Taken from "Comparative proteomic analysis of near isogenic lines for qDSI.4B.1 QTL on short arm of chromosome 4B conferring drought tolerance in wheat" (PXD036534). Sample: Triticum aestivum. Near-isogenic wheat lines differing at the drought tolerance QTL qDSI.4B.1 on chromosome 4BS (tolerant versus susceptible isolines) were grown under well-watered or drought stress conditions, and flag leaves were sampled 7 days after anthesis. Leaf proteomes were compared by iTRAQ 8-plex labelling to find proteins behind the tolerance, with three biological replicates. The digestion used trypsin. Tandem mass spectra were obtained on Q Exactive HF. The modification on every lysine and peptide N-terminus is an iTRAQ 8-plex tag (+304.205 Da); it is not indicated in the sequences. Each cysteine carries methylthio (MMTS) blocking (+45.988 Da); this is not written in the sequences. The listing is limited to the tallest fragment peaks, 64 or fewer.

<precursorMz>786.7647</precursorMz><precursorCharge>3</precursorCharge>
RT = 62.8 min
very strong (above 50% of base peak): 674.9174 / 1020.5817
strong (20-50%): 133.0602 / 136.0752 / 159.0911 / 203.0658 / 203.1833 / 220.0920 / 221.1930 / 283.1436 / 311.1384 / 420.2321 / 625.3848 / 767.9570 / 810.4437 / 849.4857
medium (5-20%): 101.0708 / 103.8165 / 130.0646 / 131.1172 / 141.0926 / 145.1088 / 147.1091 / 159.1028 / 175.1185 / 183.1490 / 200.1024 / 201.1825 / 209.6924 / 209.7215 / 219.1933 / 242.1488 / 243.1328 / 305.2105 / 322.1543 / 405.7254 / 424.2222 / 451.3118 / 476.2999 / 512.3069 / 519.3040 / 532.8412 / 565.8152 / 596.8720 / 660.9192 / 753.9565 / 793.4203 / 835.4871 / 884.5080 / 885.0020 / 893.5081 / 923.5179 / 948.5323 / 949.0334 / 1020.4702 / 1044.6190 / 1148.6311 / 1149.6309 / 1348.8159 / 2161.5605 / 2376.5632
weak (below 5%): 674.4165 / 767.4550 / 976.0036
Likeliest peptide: DVKIQGVWYAQLESN
Posterior probability: 0.99
Mods: only the fixed ones; Chemical formula: C93[13C]14H168N26[15N]2O31; Mass error: -5.0 ppm; Intensity explained: 41%; Cleavages seen: 13 of 14; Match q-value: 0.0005; Residues whose order the peaks leave open: L12-E13
Fragment matches: 674.9174 [b7²⁺] | 136.0752 [imm(Y)] | 133.0602 [y1] | 625.3848 [b6²⁺] | 220.0920 [y2] | 767.9570 [b8²⁺] | 420.2321 [b1] | 849.4857 [b9²⁺] | 203.0658 [y2-NH3] | 159.0911 [imm(W)] | 532.8412 [b4²⁺] | 885.0020 [b10²⁺] | 949.0334 [b11²⁺] | 596.8720 [b5²⁺] | 101.0708 [imm(Q)] | 476.2999 [b3²⁺] | 1348.8159 [b7] | 305.2105 [cleaved tag] | 519.3040 [b2]